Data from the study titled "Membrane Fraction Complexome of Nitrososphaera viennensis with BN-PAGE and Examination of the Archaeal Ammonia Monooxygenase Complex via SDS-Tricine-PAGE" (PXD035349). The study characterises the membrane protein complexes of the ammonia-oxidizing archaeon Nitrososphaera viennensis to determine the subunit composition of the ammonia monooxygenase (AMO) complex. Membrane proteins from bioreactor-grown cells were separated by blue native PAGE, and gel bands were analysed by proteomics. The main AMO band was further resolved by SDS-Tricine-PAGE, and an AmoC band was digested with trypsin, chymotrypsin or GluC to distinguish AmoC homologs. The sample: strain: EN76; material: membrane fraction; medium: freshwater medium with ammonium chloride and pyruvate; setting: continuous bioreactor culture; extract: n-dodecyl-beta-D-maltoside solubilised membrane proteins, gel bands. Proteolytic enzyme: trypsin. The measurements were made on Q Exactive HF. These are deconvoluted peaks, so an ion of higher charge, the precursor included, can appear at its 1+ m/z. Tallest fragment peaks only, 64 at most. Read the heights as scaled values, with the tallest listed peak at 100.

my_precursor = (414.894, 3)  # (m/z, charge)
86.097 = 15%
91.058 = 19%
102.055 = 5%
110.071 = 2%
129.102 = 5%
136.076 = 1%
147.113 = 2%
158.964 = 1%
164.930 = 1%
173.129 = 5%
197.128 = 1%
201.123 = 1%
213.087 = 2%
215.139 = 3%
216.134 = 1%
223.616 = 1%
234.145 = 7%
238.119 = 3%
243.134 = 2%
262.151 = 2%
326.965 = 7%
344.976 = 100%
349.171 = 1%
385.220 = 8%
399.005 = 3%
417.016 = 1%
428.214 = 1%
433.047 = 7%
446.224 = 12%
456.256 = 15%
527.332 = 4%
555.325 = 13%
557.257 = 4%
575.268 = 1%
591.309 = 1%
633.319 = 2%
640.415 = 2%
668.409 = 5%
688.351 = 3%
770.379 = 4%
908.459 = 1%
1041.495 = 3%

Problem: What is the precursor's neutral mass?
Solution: 1241.660 Da, which is the difference m/z − 1.00728 multiplied by 3.

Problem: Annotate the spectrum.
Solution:
m/z 86.097: imm. L/I
m/z 102.055: imm. E
m/z 129.102: y1-18
m/z 147.113: y1
m/z 216.134: y2-18
m/z 223.616: y4(2+)
m/z 234.145: y2
m/z 349.171: y3
m/z 385.220: b3
m/z 428.214: y4-18
m/z 446.224: y4
m/z 456.256: b4
m/z 527.332: a5
m/z 555.325: b5
m/z 557.257: y5-18
m/z 575.268: y5
m/z 640.415: a6
m/z 668.409: b6
m/z 688.351: y6

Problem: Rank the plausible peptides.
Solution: RIDAVLEPDSK
Match probability: 99%

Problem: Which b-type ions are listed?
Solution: b3, b4, b5 and b6.

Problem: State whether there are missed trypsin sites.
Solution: The count is 1, after R1.

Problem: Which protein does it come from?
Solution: Uncharacterized protein (NVIE_028890, A0A060HPV5), residues 156 to 166.

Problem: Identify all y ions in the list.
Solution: y1, y2, y3, y4, y5 and y6.